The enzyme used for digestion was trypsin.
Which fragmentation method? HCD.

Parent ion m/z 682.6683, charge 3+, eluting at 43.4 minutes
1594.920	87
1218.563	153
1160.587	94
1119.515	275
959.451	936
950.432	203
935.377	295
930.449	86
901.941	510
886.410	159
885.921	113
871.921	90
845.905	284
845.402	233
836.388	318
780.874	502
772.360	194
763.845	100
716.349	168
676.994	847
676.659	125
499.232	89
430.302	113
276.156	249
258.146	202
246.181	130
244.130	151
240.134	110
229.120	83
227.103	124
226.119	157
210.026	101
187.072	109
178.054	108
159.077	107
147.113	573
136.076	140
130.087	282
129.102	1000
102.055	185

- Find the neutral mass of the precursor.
  Result 2044.983 Da; calc: (m/z − 1.00728) × 3.

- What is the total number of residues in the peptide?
  It contains 16 residues.

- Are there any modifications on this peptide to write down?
  Nope.

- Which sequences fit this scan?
  KDLEEWNQRQSEQVEK
Estimated confidence: almost certain, 99%

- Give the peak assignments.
  147.113 = y1, 276.156 = y2, 716.349 = y11²⁺, 780.874 = y12²⁺, 845.402 = y13²⁺, 901.941 = y14²⁺, 959.451 = y15²⁺, 244.130 = b2, 772.360 = b12²⁺, 836.388 = b13²⁺, 885.921 = b14²⁺, 950.432 = b15²⁺, 129.102 = y1-H2O, 130.087 = y1-NH3, 258.146 = y2-H2O, 226.119 = b2-H2O, 227.103 = b2-NH3, 763.845 = b12-NH3²⁺, 676.659 = p-H2O³⁺, 676.994 = p-NH3³⁺, 229.120 = internal-DL, 102.055 = imm. E, 845.905 = y13²⁺ iso1

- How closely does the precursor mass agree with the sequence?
  Using the theoretical m/z of 682.6677, one obtains an error of +0.8 ppm.

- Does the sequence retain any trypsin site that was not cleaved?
  The sequence shows 2: after K1 and R9.

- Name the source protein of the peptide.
  Clathrin light chain B (CLTB, P09497), residues 134 to 149.